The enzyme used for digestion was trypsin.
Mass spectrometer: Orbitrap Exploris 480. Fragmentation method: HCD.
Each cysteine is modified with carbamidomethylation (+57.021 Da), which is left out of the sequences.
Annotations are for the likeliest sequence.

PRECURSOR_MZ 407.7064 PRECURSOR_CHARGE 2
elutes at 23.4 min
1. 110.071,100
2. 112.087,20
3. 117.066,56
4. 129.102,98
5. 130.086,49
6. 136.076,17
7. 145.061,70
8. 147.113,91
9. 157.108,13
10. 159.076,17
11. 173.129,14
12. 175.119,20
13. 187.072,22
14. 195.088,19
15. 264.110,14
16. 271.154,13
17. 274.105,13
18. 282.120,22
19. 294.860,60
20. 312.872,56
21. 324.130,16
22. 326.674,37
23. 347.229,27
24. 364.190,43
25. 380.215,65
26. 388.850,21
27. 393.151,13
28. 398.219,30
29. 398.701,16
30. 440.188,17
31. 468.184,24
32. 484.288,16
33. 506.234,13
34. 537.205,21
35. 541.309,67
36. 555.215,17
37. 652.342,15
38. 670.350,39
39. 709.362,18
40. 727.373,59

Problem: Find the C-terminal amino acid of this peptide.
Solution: Lysine, symbol K.

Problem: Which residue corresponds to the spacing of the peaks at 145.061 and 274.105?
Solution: Observed difference: 129.044. Matching residue: glutamate (E). Residue mass: 129.043.

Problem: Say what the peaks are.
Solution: 110.071 immonium H, 117.066 a2, 129.102 y1-H2O, 130.086 y1-NH3, 145.061 b2, 147.113 y1, 159.076 internal GE-CO, 187.072 internal GE, 195.088 internal GH, 264.110 internal GHS-H2O, 274.105 b3, 282.120 internal GHS, 324.130 internal EGH, 326.674 y6-H2O++, 347.229 y3, 364.190 y7++, 398.701 precursor-H2O++, 440.188 a5, 468.184 b5, 484.288 y4, 537.205 b6-H2O, 541.309 y5, 555.215 b6, 652.342 y6-H2O, 670.350 y6, 709.362 y7-H2O, 727.373 y7

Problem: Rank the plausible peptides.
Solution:
#1 SGEGHSIK (very strong)